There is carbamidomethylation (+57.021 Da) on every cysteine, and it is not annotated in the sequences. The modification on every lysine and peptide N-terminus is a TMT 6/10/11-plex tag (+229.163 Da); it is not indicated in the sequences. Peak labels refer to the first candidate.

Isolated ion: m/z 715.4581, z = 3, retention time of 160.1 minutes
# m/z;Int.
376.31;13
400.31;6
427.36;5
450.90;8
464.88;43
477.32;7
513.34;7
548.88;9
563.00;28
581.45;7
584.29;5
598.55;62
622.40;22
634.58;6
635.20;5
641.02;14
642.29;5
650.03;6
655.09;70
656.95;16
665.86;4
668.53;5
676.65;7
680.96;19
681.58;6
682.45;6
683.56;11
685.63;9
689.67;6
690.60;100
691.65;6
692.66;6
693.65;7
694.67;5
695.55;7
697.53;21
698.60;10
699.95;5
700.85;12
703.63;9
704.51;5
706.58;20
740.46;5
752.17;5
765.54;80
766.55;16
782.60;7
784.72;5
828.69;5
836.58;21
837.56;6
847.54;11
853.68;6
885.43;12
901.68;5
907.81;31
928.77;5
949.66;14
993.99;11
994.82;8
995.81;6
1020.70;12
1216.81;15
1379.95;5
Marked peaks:
* 581.45 = y5
* 668.53 = y6
* 765.54 = y7
* 836.58 = y8
* 949.66 = y9
* 1020.70 = y10
* 1216.81 = y12
* 901.68 = y15++
* 928.77 = b4
* 464.88 = b4++
* 563.00 = b6++
* 598.55 = b7++
* 655.09 = b8++
* 1379.95 = b9
* 690.60 = b9++
* 683.56 = b2-NH3
* 681.58 = b9-H2O++
* 766.55 = y7 iso1
* 837.56 = y8 iso1
Ranking:
#1 IKVEPVALAPSPVIPR (high)
Mods: only the fixed ones | Precursor error: +1.2 ppm | Share of listed intensity explained: 56% | Cleavages seen: 8 of 15 | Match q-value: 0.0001 | From protein: Transcription initiation factor TFIID subunit 3 (TAF3, Q5VWG9) | Position in protein: 745-760 | Species: Homo sapiens | Neutral mass: 2143.352 Da | Order not fixed by the main ion series: K2-E4, P5-V6, P12-R16

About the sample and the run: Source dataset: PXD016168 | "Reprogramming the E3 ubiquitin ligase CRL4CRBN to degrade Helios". Organism: Homo sapiens. Sample conditions: run type: fraction series; strain: Jurkat; material: cells; health: T-cell acute lymphoblastic leukemia cell line; time: 4 hours; tmt channels: vehicle (DMSO) x3, ALV1 1 µM, ALV2 1 µM; fraction: 21. The peptides come from proteins digested with trypsin. How were the spectra acquired? On Orbitrap Fusion Lumos, using CID. Expect fragment mass errors of up to 0.5 m/z.